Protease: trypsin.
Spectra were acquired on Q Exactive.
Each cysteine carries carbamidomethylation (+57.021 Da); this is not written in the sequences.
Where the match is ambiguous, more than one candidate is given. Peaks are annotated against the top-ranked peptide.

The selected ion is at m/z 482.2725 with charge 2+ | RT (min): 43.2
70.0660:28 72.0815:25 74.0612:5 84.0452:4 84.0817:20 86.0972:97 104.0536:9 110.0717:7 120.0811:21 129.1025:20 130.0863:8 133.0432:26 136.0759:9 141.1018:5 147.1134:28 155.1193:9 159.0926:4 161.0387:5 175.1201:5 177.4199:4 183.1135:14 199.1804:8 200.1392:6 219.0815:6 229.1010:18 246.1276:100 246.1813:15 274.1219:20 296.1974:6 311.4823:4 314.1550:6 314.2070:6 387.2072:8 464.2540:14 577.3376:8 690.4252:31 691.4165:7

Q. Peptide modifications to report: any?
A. None.

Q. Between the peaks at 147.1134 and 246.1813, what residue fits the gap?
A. Delta = 99.0679; match: valine (V) (residue mass 99.0684).

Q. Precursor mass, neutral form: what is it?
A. In daltons, 962.530, from (m/z − 1.00728) × 2.

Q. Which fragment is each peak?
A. y1 = 147.1134, y2 = 246.1813, y4 = 464.2540, y5 = 577.3376, y6 = 690.4252, b2 = 274.1219, b3 = 387.2072, y1-H2O = 129.1025, y1-NH3 = 130.0863, a1 = 133.0432, a2 = 246.1276, internal SM = 219.0815, internal LLS-H2O = 296.1974, internal LLS = 314.2070, Imm-V = 72.0815, Imm-K-NH3 = 84.0817, Imm-L/I = 86.0972, Imm-M = 104.0536

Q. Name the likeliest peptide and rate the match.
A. {"CLLLSMVK": "almost certain, 99%"}

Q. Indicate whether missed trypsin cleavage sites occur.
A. Zero.